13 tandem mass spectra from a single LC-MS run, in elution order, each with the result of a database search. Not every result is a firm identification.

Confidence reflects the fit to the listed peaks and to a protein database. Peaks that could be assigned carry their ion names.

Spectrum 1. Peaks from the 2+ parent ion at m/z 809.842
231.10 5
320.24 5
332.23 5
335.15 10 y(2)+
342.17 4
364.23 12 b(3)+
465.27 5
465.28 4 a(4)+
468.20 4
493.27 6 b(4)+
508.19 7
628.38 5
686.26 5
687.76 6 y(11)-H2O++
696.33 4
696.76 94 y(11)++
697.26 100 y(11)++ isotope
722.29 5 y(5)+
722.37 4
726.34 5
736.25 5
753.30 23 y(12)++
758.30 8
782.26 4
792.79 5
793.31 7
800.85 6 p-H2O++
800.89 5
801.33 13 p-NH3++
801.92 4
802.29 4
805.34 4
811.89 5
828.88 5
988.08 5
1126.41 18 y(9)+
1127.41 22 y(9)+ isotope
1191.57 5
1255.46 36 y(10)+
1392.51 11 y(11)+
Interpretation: IIHED[Dehydrated]GYSEEEC[Carbamidomethyl]R
How sure: 40%
Other candidates: IIHEDGYS[Dehydrated]EEEC[Carbamidomethyl]R, probability 20%; IIHEDGYSE[Dehydrated]EEC[Carbamidomethyl]R, probability 10%; IIHEDGYSEE[Dehydrated]EC[Carbamidomethyl]R, probability 10%
Observed mass: 1617.669 Da

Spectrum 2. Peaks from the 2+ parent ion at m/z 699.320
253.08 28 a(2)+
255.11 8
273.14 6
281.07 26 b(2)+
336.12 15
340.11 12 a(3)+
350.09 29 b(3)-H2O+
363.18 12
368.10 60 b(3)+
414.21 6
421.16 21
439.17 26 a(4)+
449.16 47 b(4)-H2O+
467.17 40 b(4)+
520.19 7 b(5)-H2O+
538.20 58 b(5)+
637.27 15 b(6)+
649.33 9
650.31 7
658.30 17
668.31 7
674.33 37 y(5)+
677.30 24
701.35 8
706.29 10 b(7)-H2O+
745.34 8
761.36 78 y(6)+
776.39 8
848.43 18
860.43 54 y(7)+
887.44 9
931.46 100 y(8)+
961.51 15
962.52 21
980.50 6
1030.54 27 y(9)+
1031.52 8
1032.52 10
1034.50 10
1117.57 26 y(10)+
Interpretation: C[Pyro-carbamidomethyl]HSVAVSPC[Carbamidomethyl]IER
How sure: 75%
Other candidates: n/a
Observed mass: 1396.625 Da

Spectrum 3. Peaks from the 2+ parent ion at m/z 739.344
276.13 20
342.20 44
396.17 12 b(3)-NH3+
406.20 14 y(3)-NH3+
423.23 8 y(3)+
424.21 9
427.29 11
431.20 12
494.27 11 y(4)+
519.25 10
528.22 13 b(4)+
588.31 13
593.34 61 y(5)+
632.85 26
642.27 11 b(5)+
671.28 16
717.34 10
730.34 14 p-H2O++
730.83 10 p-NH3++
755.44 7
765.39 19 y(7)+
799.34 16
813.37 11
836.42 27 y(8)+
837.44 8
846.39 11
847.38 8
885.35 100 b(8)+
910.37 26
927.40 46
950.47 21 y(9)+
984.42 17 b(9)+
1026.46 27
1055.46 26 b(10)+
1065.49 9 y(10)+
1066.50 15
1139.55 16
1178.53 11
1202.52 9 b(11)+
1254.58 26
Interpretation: C[Pyro-carbamidomethyl]LRDNAGDVAFTR
How sure: 70%
Other candidates: n/a
Observed mass: 1476.673 Da

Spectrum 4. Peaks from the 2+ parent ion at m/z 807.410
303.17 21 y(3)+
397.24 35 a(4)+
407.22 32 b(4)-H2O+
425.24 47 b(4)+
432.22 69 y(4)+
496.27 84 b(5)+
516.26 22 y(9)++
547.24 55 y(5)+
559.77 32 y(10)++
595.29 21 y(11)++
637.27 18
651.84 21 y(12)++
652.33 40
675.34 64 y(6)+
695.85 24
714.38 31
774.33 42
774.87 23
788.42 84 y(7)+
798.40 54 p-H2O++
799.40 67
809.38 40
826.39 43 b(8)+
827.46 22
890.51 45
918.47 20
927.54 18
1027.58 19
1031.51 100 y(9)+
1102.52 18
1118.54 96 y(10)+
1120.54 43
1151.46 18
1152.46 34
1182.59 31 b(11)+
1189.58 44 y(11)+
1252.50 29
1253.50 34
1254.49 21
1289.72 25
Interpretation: [Glu->pyro-Glu]-ELSLASNELKDEGAR
How sure: 75%
Other candidates: n/a
Observed mass: 1612.805 Da

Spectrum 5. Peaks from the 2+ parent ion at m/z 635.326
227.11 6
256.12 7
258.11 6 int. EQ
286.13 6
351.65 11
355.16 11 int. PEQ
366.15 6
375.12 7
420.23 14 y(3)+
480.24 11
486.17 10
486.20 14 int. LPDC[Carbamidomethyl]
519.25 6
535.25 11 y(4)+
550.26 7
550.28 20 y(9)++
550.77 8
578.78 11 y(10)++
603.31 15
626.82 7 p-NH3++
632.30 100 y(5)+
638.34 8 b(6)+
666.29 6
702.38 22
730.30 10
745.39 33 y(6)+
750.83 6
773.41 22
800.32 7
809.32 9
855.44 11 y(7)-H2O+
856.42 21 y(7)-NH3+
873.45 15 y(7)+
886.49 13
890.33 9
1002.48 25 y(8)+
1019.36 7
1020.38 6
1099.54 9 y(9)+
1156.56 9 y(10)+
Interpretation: LGPEQLPDC[Carbamidomethyl]LK
How sure: 99%
Other candidates: n/a
Modified residues: carbamidomethylation on C9; Calculated monoisotopic mass: 1268.6435 Da; Taxon: Mus musculus; Observed mass: 1268.637 Da

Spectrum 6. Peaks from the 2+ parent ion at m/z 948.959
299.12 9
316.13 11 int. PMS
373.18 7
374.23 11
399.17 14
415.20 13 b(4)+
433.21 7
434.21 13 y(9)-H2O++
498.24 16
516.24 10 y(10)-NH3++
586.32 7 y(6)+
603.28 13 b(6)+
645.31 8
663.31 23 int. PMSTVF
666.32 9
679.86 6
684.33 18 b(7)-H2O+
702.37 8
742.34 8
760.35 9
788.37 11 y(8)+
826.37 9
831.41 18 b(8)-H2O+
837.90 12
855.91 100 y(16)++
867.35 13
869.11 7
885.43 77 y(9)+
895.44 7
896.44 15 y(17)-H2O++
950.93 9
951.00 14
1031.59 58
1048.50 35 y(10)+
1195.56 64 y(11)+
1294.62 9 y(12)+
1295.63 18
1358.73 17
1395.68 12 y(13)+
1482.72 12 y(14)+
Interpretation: SVPMSTVFYPSDGVAT[Dehydrated]EK
How sure: 50%
Other candidates: SVPMSTVFYPSDGVATE[Dehydrated]K, probability 25%
Observed mass: 1895.903 Da

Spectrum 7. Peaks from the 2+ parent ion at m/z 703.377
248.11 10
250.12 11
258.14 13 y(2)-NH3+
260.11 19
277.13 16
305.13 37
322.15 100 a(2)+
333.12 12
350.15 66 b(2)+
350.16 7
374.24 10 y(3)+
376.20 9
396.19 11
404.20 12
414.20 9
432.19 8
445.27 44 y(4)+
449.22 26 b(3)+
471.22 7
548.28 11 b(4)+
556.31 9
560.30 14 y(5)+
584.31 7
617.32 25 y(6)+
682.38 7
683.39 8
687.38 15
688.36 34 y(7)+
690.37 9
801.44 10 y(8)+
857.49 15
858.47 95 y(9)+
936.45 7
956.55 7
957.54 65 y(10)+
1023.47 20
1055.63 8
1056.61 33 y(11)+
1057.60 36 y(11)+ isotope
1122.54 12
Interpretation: WYVVGLAGN[Deamidated]AVQK
How sure: 98%
Other candidates: n/a
Modified residues: deamidation on N9; Calculated monoisotopic mass: 1404.7402 Da; Observed mass: 1404.739 Da

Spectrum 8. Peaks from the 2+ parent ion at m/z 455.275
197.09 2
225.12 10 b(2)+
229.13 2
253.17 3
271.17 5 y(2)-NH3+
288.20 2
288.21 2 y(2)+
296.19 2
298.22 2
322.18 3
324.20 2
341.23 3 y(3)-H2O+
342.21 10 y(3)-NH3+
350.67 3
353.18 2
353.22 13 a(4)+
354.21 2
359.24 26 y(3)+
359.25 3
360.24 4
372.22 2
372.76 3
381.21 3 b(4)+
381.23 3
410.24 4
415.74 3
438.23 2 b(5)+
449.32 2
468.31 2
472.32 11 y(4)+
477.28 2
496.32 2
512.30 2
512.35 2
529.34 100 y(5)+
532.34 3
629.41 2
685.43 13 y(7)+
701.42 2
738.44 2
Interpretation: [Glu->pyro-Glu]-ELGVGLALR
How sure: 75%
Other candidates: n/a
Observed mass: 908.535 Da

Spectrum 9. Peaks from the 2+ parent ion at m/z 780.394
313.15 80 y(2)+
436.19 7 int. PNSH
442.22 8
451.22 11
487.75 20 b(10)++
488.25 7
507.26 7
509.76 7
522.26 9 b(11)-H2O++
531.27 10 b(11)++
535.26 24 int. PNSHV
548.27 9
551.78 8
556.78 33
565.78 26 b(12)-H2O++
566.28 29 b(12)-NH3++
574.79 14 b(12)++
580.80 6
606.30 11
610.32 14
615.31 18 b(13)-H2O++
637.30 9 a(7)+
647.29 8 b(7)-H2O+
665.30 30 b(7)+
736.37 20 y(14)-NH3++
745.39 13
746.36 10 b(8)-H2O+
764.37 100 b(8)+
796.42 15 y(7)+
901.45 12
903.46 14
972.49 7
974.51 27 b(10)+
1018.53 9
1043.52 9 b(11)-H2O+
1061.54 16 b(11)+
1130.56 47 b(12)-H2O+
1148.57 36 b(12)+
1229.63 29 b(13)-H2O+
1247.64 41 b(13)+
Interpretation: ASAPNSHVPLSSVFF
How sure: 90%
Other candidates: n/a
Modified residues: none; Calculated monoisotopic mass: 1558.7780 Da; Taxon: Mus musculus; Observed mass: 1558.773 Da

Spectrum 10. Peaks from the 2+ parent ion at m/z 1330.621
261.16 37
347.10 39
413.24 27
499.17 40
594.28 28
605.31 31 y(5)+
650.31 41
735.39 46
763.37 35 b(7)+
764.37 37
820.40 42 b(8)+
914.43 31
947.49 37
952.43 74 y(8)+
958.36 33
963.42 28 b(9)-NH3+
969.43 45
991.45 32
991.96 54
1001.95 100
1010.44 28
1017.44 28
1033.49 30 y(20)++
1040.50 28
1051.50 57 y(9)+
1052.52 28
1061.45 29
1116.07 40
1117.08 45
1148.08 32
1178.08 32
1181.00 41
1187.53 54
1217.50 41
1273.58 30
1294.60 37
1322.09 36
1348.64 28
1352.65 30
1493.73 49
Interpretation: NFAM[Oxidation]IGLGC[Carbamidomethyl]GEGGEVVVTDMDTIEK selected as M+2
How sure: 75%
Other candidates: n/a
Observed mass: 2659.227 Da (M+2 peak)

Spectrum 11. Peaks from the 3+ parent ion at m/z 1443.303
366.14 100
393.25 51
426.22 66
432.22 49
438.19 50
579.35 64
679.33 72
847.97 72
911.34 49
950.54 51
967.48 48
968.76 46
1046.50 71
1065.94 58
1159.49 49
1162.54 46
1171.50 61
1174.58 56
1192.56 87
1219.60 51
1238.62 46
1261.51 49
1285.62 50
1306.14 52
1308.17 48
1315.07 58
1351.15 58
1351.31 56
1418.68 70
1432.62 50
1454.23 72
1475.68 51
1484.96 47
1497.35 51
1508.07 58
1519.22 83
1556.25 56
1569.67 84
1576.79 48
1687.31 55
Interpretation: unassigned
Observed mass: 4326.887 Da

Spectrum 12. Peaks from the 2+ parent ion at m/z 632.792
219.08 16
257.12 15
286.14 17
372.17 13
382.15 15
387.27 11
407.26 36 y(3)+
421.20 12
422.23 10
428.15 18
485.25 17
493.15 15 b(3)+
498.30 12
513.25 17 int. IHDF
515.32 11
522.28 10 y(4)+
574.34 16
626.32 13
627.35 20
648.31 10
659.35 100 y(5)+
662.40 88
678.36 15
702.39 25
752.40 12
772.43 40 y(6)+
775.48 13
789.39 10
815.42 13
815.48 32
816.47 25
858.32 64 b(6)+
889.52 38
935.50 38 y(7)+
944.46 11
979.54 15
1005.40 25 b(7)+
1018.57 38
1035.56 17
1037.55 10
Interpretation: C[Pyro-carbamidomethyl]WYIHDFLK
How sure: 75%
Other candidates: n/a
Observed mass: 1263.569 Da

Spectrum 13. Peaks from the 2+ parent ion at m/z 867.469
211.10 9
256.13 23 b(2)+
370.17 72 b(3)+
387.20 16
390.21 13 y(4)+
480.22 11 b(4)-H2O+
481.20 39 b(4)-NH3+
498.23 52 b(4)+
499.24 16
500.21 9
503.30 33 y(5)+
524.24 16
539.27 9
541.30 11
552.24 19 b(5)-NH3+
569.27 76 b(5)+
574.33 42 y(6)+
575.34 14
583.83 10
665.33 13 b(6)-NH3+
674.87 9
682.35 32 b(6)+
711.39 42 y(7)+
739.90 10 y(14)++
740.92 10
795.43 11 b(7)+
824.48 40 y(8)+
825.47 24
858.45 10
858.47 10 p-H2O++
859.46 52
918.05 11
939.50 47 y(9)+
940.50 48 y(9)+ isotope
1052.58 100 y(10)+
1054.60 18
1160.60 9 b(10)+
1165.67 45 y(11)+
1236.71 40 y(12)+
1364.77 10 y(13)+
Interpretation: [Formyl]-NLNQALLDLHALGSAR
How sure: 50%
Other candidates: n/a
Observed mass: 1732.923 Da

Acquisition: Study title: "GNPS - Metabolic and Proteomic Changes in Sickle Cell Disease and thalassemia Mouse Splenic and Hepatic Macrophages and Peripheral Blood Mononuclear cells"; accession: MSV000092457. The sample was obtained from Mus musculus. The study asks how macrophage metabolism and proteome are reprogrammed in two mouse models of beta-globin disorders: Berkeley sickle cell mice (Berk-ss) and beta-thalassemia mice (Hbbth3/+). Both are compared with background C57BL6/J mice. Spleen macrophages, liver macrophages and peripheral blood mononuclear cells were profiled by metabolomics and proteomics. Recorded for this sample: material: spleen macrophages; health: beta-thalassemia; genotype: Hbbth3/+ (heterozygous beta1/beta2 globin deletion). The enzyme used for digestion was trypsin. Spectra were acquired on timsTOF Pro 2.